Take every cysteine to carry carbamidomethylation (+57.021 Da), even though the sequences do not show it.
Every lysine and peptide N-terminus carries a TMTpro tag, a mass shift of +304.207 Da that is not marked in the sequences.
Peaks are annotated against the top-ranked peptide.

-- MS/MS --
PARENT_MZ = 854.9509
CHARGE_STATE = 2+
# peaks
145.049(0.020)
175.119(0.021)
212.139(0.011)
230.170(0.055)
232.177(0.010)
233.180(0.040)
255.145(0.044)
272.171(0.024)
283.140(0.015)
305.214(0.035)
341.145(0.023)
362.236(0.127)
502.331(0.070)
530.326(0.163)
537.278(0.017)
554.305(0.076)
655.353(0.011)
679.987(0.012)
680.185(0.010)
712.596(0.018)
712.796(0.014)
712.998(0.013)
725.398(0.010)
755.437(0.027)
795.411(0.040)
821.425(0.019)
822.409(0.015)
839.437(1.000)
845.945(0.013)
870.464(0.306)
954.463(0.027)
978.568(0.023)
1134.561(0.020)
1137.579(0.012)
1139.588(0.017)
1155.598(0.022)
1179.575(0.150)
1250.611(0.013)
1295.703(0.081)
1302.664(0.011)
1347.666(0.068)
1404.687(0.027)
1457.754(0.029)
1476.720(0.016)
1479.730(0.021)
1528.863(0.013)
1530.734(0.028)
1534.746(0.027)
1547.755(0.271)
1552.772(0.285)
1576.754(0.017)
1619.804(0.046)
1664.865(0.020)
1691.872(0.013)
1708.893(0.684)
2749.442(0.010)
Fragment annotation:
- y1+ +R, 175.12
- y2+ +P, 272.17
- y6+, 554.31
- y7+ +T, 655.35
- y9+ +PS, 839.44
- y10+ +D, 954.46
- y12+ +PQ, 1179.58
- y13+ +A, 1250.61
- y14+ +P, 1347.67
- b1+ +G, 362.24
- b3+ +PA, 530.33
- b5+ +PQ, 755.44
- b6+ +D, 870.46
- b9+ +PST, 1155.60
- y2-NH3+, 255.15
- y6-NH3+, 537.28
- y9-H2O+, 821.43
- y9-NH3+, 822.41
- b9-H2O+, 1137.58
- a3+, 502.33
- parent-H2O++, 845.95
- parent+, 1708.89
- PGGA internal, 283.14
- PQD internal, 341.15
- tag ion, 305.21
Ranked matches:
* GPAPQDPSTPGGAPR: 0.99
Modified residues: only the fixed ones | Calculated monoisotopic mass: 1707.8865 Da | Error: +0.4 ppm | Source protein: Cleft lip and palate transmembrane protein 1 (CLPTM1, A0A9F2Q2Y5) | Species: Python bivittatus | Measured neutral mass: 1707.887 Da | Order not fixed by the main ion series: P4-Q5, P7-S8, P10-A13

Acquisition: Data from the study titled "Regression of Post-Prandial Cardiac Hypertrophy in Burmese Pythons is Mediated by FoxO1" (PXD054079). The sample derives from Python bivittatus. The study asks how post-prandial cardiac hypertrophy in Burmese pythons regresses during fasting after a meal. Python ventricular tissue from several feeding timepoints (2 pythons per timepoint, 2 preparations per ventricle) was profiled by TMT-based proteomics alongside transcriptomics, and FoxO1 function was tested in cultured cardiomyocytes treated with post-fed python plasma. Recorded for this sample: material: heart ventricle tissue; mixed: pooled feeding timepoints (TMT multiplex). The peptides result from digestion with trypsin. What were the spectra measured on? Q Exactive HF-X. Fragments with a clear isotope pattern were recalculated as singly charged ions.